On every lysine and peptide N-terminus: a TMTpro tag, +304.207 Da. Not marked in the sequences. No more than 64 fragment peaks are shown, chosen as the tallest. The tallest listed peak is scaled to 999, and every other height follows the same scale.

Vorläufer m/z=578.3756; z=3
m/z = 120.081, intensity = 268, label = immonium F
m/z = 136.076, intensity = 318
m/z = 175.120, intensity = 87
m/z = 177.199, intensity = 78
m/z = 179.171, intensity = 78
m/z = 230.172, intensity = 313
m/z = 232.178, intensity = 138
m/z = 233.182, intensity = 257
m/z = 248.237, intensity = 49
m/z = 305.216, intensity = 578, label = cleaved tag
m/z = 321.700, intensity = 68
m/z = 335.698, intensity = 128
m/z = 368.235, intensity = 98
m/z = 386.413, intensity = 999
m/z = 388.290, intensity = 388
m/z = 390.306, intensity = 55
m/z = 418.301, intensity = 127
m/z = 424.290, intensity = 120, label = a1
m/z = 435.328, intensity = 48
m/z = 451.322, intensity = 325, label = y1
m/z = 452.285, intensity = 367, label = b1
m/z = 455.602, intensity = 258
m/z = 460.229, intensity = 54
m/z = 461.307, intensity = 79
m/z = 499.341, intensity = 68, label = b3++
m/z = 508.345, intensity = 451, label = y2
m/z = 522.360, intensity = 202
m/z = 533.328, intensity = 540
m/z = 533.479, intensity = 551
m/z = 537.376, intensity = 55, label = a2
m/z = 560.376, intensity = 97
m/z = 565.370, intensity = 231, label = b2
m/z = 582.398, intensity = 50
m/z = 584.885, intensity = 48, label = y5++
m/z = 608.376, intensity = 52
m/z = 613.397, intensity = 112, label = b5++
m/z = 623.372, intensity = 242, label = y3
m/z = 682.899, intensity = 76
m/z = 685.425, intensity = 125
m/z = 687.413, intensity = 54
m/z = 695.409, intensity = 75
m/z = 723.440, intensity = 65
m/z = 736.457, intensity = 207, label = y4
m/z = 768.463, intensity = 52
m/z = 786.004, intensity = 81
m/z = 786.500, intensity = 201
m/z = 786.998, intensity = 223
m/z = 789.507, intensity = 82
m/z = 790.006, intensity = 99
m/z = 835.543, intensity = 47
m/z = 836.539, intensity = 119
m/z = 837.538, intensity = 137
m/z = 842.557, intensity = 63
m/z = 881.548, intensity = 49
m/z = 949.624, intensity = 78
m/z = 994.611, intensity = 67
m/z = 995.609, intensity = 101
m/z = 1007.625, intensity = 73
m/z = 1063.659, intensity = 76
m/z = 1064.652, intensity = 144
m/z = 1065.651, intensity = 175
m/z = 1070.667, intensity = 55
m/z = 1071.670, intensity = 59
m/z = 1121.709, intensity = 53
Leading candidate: FIKIDGK
Estimated probability: 0.90
Mods: only the fixed ones | Calculated mass: 1732.1069 Da | Explained intensity: 29% | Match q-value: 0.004 | Precursor neutral mass: 1732.105 Da | Order not shown by the fragments: none

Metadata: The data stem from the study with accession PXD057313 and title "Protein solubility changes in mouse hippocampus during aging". Sample from Mus musculus. Experimental condition: run type: fraction series; material: hippocampus; fraction: 27. Digest: trypsin. Measured on Orbitrap Exploris 480 (HCD).